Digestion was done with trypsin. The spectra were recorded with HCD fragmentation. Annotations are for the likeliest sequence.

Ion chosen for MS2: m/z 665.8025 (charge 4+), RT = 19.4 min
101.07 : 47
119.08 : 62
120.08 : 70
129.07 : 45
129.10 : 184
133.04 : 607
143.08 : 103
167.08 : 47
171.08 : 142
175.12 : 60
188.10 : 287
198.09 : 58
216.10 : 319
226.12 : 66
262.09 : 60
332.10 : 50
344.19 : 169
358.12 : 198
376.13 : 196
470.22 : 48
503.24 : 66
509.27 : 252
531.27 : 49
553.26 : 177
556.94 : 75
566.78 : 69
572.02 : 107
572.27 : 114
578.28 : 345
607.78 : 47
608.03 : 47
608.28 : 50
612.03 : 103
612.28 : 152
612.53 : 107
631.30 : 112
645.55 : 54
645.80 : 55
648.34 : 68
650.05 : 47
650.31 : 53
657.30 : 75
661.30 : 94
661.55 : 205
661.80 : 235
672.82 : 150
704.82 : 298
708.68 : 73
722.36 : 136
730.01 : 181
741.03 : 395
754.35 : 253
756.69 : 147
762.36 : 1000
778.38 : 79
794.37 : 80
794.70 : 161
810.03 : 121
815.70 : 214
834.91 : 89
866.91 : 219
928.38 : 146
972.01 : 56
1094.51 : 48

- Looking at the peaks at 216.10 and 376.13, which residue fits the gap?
  Measured gap 160.03 versus residue mass 160.03: a match to cysteine (C) with carbamidomethylation.

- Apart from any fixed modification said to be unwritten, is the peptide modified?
  Reportable modification: yes; carbamidomethylation on C3, oxidation on M12 and carbamidomethylation on C21.

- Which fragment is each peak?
  * 175.12 = y1 +R
* 531.27 = y4 +PVC(cam)
* 344.19 = y5 2+ +R
* 509.27 = y8 2+ +KSD
* 566.78 = y9 2+ +D
* 631.30 = y10 2+ +E
* 704.82 = y11 2+ +M(ox)
* 470.22 = y11 3+
* 754.35 = y12 2+ +V
* 503.24 = y12 3+
* 866.91 = y14 2+ +PQ
* 578.28 = y14 3+
* 1094.51 = y18 2+
* 730.01 = y18 3+
* 762.36 = y19 3+ +P
* 572.02 = y19 4+
* 815.70 = y20 3+ +C(cam)
* 612.03 = y20 4+
* 216.10 = b2 +NT
* 376.13 = b3 +C(cam)
* 928.38 = b8
* 672.82 = y11-CH4SO 2+
* 722.36 = y12-CH4SO 2+
* 834.91 = y14-CH4SO 2+
* 198.09 = b2-H2O
* 358.12 = b3-H2O
* 188.10 = a2
* 661.30 = prec-H2O 4+
* 661.55 = prec-NH3 4+
* 226.12 = internal PQ
* 262.09 = internal TC(cam)
* 553.26 = internal PPKDD
* 101.07 = Q immonium
* 133.04 = C(cam) immonium
* 572.27 = y19 4+ 13C
* 612.28 = y20 4+ 13C
* 612.53 = y20 4+ 13C2
* 661.80 = prec-NH3 4+ 13C

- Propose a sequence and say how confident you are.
  NTC(cam)PPKDDPQVM(ox)EDKSDRPVC(cam)R (very strong, 99%)